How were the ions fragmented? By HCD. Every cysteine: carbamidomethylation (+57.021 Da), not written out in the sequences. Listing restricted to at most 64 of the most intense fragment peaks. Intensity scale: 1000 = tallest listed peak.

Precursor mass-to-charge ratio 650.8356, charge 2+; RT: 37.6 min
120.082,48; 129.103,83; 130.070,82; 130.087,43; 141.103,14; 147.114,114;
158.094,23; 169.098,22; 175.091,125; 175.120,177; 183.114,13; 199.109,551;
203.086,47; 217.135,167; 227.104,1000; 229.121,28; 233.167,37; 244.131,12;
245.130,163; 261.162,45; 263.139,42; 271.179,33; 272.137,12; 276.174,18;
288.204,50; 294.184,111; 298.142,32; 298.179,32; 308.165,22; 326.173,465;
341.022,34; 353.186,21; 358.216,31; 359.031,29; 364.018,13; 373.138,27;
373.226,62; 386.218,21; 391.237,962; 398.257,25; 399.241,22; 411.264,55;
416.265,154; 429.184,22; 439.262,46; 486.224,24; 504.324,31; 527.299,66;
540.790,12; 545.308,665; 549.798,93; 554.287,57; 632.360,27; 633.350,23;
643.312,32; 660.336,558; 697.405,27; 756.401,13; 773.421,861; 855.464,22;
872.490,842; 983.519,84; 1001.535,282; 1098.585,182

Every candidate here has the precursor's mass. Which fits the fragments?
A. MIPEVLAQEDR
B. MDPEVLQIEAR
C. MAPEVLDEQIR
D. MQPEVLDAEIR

The answer is MAPEVLDEQIR, option C.

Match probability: 99%
Ion assignments: 227.104 internal-PE; 773.421 y6; 872.490 y7; 545.308 y4; 660.336 y5; 199.109 internal-PE-CO; 326.173 internal-PEV; 1001.535 y8; 1098.585 y9; 175.120 y1; 416.265 y3; 175.091 a2; 549.798 y9²⁺; 983.519 y8-H2O; 527.299 y4-H2O; 554.287 internal-PEVLD; 288.204 y2; 203.086 b2; 439.262 internal-PEVL; 271.179 y2-NH3; 643.312 y5-NH3; 298.142 internal-APE; 229.121 internal-EV; 373.138 internal-DEQ; 398.257 y3-H2O; 486.224 internal-LDEQ; 158.094 y1-NH3; 399.241 y3-NH3; 429.184 b4; 855.464 y7-NH3; 169.098 internal-AP; 308.165 internal-PEV-H2O; 141.103 internal-AP-CO; 756.401 y6-NH3; 540.790 y9-H2O²⁺